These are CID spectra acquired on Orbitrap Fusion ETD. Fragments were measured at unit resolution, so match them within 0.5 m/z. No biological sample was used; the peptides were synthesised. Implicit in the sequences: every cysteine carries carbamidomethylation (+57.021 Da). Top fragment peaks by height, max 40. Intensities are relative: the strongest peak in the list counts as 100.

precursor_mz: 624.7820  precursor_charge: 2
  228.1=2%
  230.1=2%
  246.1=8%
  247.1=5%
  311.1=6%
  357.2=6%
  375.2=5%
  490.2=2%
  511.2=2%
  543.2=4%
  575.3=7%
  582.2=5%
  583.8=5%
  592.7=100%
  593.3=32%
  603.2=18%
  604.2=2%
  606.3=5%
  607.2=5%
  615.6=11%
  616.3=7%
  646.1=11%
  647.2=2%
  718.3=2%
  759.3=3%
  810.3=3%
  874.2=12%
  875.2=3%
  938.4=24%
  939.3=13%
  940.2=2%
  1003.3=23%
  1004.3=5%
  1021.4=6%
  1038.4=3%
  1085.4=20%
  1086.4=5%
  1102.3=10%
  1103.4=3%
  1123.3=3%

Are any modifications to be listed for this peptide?
Yes, the peptide has an acetaldehyde adduct on the N-terminus and oxidation on M2.

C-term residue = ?
K, lysine.

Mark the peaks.
246.1 = y2 +VK; 375.2 = y3 +E; 490.2 = y4 +D; 603.2 = y5 +I; 718.3 = y6 +D; 938.4 = y8 +GY; 1085.4 = y9 +M(ox); 543.2 = y9^2; 311.1 = b2 +(+26)-HM(ox); 646.1 = b5 +GYD; 759.3 = b6 +I; 874.2 = b7 +D; 1003.3 = b8 +E; 1102.3 = b9 +V; 228.1 = y2-18; 357.2 = y3-18; 615.6 = p-18^2; 604.2 = y5 13C; 647.2 = b5 13C; 875.2 = b7 13C; 939.3 = y8 13C; 1004.3 = b8 13C; 1086.4 = y9 13C; 1103.4 = b9 13C

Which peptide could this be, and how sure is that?
(+26)-HM(ox)GYDIDEVK
Conf.: 85%

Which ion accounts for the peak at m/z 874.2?
mz=874.2; ion=b7; description=the first 7 residues (HMGYDID), charge 1+

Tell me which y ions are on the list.
y2, y3, y4, y5, y6, y8 and y9.

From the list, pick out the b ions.
b2, b5, b6, b7, b8 and b9.